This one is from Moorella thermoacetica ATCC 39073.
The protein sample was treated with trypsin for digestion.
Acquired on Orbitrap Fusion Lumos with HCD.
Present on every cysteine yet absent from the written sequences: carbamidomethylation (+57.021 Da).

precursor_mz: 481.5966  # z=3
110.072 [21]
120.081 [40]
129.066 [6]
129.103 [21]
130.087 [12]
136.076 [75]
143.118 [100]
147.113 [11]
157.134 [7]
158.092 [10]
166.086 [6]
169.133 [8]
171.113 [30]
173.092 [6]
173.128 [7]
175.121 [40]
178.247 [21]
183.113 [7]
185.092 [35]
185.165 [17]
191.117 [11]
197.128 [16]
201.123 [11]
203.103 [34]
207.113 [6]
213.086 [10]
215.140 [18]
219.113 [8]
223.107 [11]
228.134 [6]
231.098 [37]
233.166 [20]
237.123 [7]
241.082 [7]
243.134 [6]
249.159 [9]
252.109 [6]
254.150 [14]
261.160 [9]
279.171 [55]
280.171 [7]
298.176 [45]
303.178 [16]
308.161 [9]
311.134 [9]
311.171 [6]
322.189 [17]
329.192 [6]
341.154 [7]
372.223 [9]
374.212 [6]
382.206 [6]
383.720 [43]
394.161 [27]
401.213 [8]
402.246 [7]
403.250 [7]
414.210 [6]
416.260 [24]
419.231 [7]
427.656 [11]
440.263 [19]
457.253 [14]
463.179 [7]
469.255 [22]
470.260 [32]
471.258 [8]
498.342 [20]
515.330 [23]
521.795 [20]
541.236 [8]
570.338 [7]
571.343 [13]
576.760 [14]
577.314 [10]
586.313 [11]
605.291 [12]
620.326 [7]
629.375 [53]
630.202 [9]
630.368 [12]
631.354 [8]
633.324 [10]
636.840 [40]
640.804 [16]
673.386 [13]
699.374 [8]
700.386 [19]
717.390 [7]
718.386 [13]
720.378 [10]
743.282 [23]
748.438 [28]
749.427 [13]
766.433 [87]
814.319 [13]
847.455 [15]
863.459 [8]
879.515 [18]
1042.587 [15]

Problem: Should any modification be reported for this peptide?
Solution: No, there is none to report.

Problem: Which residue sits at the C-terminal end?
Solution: R = arginine.

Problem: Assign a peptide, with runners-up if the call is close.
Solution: AVTEYIHNVIGAR
Confidence in the match: 0.99
Close rivals: none in contention

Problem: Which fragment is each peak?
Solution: 110.072 [immonium H] | 136.076 [immonium Y] | 143.118 [a2] | 158.092 [y1-NH3] | 171.113 [b2] | 175.121 [y1] | 254.150 [b3-H2O] | 303.178 [y3] | 383.720 [y7^2] | 394.161 [int(TEY)] | 416.260 [y4] | 440.263 [y8^2] | 515.330 [y5] | 521.795 [y9^2] | 577.314 [y10-H2O^2] | 586.313 [y10^2] | 629.375 [y6] | 636.840 [y11^2] | 766.433 [y7] | 879.515 [y8] | 1042.587 [y9]

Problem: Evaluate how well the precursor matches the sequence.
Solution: We calculate m/z 481.5965, so the error is +0.1 ppm.